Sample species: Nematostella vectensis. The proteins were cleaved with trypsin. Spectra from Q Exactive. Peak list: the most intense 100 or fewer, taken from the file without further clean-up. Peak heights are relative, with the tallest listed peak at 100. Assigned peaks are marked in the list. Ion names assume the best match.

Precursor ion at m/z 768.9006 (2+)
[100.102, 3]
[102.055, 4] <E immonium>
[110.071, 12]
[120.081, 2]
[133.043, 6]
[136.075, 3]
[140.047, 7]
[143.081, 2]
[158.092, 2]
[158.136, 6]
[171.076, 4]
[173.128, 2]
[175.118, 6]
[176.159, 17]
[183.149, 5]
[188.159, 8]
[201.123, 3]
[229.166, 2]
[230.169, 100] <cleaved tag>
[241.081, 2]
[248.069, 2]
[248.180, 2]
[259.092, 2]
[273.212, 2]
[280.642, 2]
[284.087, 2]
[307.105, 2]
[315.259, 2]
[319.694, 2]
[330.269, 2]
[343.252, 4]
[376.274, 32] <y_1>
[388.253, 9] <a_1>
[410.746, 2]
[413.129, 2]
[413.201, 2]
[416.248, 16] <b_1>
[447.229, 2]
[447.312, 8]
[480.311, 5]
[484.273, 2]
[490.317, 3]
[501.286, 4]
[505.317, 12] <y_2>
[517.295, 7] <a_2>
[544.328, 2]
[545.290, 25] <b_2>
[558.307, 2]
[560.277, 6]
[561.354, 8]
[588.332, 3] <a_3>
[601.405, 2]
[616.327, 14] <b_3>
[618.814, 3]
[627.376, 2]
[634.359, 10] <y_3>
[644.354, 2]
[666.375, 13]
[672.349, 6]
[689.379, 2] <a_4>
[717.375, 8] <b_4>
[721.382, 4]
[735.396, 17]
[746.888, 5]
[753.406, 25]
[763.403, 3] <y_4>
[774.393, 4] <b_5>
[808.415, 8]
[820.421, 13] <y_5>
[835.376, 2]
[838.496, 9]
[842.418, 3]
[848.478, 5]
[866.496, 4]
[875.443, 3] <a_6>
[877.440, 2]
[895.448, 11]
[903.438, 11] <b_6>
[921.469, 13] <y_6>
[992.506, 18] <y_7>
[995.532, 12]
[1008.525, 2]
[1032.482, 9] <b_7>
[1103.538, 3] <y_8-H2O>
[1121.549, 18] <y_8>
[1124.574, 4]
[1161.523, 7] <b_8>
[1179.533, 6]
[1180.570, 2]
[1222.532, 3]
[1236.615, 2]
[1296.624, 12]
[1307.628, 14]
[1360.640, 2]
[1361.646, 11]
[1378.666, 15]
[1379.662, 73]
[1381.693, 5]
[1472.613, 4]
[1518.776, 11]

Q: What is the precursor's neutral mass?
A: 1535.787 Da, from (m/z − 1.00728) × 2.

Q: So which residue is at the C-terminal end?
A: Lysine, i.e. K.

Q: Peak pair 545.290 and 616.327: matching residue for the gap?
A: For a gap of 71.037, the match is alanine (A), with residue mass 71.037.

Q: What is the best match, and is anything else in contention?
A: [TMT6plex]-WEATGEEEK[TMT6plex]
Reliability: 0.99

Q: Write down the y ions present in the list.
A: y1, y2, y3, y4, y5, y6, y7 and y8.